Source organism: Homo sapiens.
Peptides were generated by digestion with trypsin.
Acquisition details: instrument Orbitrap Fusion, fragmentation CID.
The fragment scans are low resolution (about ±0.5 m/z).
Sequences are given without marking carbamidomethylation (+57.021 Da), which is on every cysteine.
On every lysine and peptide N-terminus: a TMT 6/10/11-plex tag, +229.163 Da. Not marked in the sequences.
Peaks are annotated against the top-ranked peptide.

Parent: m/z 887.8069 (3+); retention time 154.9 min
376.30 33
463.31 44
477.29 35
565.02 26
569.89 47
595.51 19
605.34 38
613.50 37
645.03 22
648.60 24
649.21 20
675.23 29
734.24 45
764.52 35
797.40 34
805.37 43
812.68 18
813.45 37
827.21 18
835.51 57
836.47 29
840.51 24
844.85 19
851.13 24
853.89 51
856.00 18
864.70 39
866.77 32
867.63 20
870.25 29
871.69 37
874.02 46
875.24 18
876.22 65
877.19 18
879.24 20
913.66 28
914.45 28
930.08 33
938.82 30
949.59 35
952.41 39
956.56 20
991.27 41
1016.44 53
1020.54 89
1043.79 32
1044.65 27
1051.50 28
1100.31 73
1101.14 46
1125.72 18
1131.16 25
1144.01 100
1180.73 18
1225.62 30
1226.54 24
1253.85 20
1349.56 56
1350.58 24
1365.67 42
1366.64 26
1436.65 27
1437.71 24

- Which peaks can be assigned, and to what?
  - b19 2+, 1144.01
- b18 2+, 1100.31
- y5, 835.51
- y2, 463.31
- b5, 805.37
- b10, 1365.67
- y7, 991.27
- b6, 952.41
- b14 2+, 864.70
- y9 2+, 613.50
- y4, 764.52
- b16 2+, 949.59
- y1, 376.30
- y9, 1225.62
- y5 M+1, 836.47
- b7, 1051.50
- b11, 1436.65
- b10 M+1, 1366.64
- b11 M+1, 1437.71
- y9 M+1, 1226.54
- y10 2+, 649.21

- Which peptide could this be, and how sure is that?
  VTFEVFVQADAPHGVAWDSK
P(correct): 99%

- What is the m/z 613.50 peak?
  m/z 613.50, ion y9 2+, the last 9 residues (PHGVAWDSK), charge 2+.